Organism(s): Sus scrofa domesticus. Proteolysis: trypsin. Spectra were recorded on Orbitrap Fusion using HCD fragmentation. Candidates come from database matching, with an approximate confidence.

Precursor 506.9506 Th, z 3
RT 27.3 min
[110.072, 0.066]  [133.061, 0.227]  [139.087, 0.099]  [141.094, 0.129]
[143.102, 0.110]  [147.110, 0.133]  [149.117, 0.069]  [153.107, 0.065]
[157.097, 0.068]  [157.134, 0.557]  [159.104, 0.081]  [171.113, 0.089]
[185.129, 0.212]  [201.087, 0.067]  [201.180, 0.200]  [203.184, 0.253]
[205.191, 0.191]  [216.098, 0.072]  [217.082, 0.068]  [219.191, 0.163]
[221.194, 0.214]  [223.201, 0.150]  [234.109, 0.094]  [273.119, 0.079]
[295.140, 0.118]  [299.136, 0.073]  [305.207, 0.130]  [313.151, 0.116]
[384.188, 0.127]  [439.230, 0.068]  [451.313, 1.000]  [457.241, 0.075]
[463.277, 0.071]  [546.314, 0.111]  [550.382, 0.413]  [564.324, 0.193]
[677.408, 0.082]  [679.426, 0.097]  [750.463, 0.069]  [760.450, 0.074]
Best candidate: ALGTNPTNAEVK(+304.21)
Confidence: 99%
Competing matches: none
PTMs: an iTRAQ 8-plex tag on K12 | Molecular formula: C58[13C]7H111N18[15N]O22 | Calculated mass: 1517.8356 Da | Precursor mass error: -3.7 ppm | Share of listed intensity explained: 47% | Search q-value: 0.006 | Precursor neutral mass: 1517.830 Da | Order not shown by the fragments: A1-L2, G3-N5, P6-N8
Peak labels: 157.134 (a2) | 185.129 (b2) | 273.119 (internal GTN) | 295.140 (internal TNP-H2O) | 313.151 (internal TNP) | 384.188 (internal PTNA) | 439.230 (b5-H2O) | 451.313 (y1) | 457.241 (b5) | 550.382 (y2) | 679.426 (y3) | 750.463 (y4)